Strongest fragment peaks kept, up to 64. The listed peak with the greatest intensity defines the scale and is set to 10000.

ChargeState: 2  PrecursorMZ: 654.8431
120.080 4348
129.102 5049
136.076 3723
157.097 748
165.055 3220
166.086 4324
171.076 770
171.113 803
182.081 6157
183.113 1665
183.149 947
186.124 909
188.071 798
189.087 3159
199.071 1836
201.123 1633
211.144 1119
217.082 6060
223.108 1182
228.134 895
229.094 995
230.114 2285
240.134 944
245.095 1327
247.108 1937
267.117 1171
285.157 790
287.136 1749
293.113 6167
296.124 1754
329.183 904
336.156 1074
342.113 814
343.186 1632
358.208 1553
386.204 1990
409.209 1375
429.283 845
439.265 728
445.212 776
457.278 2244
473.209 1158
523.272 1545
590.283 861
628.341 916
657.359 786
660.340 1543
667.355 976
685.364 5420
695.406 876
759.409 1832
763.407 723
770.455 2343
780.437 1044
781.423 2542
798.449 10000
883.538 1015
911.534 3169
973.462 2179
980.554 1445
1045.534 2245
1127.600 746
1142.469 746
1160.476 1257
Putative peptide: KGTAVGNGILSEY (99%)
Modified residues: none
Monoisotopic mass: 1307.6721 Da
Matched intensity: 47%
Observed mass: 1307.672 Da
Stretches of unproven order: K1-G2, T3-A4, G6-N7, S11-E12
Peak labels:
182.081  y1
186.124  b2
358.208  b4
457.278  b5
628.341  b7
685.364  b8
343.186  b8^2
798.449  b9
911.534  b10
1127.600  b12
293.113  y2-18
439.265  b5-18
667.355  b8-18
780.437  b9-18
781.423  b9-17
980.554  b11-18
429.283  a5
770.455  a9
883.538  a10
228.134  internal AVG
229.094  internal GNG
230.114  internal GTA
285.157  internal NGI
329.183  internal GTAV
136.076  immonium Y

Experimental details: The sample was obtained from Caenorhabditis elegans. Conditions of this sample: strain: syp-4::ha(ie29); gfp::cosa-1(meIs8); genotype: HA-tagged SYP-4, GFP-tagged COSA-1; material: meiotic nuclei from germline; time: young adult (48 hours after L1); medium: peptone-enriched nematode growth medium with E. coli OP50; treatment: bait: anti-HA antibody (SYP-4::HA); extract: anti-HA immunoprecipitation, in-gel digestion. Enzymatic digestion was performed using chymotrypsin.